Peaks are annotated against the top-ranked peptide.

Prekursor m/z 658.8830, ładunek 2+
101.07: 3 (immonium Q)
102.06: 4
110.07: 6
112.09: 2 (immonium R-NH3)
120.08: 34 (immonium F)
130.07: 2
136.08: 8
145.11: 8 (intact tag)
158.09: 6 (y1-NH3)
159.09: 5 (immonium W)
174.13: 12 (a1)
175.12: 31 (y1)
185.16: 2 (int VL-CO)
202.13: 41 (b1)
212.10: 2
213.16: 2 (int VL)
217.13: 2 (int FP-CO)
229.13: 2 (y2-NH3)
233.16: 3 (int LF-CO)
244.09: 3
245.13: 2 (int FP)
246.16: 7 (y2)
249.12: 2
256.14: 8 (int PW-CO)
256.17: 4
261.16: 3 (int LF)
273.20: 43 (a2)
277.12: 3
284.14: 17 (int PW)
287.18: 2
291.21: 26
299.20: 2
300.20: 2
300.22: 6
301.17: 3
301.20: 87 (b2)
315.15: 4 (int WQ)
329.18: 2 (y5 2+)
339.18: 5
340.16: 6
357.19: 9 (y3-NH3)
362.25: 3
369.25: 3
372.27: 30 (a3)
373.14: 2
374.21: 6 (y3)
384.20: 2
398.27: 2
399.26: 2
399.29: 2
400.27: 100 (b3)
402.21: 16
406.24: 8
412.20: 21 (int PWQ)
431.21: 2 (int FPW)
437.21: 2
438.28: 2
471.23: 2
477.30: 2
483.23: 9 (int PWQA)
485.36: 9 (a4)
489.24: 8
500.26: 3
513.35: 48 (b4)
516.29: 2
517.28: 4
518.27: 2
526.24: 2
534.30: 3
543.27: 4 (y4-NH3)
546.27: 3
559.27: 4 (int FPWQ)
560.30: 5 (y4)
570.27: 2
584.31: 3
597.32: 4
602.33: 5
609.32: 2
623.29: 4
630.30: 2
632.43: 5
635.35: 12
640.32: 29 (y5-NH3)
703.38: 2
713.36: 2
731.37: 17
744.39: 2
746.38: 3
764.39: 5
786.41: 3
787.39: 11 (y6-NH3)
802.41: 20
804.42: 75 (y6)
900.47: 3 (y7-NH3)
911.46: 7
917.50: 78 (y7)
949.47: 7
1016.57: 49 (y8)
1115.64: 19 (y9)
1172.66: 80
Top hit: [iTRAQ4plex]-GVVLFPWQAR
Estimated confidence: confident, 99%
PTMs: an iTRAQ 4-plex tag on the N-terminus | Chemical formula: C61[13C]3H97N16[15N]O13 | Monoisotopic mass: 1315.7523 Da | Explained intensity: 71% | Bonds covered: 9 of 9 | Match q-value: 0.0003 | From protein: Polymerase delta-interacting protein 2 (Poldip2, Q91VA6) | Position in protein: 92-101 | Precursor neutral mass: 1315.751 Da

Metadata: Sampled organism(s): Mus musculus. Conditions of this sample: material: sperm; itraq mix: Cmtm4 knockout and wild type. Peptides were generated by digestion with trypsin. The experiment used Q Exactive as its mass spectrometer.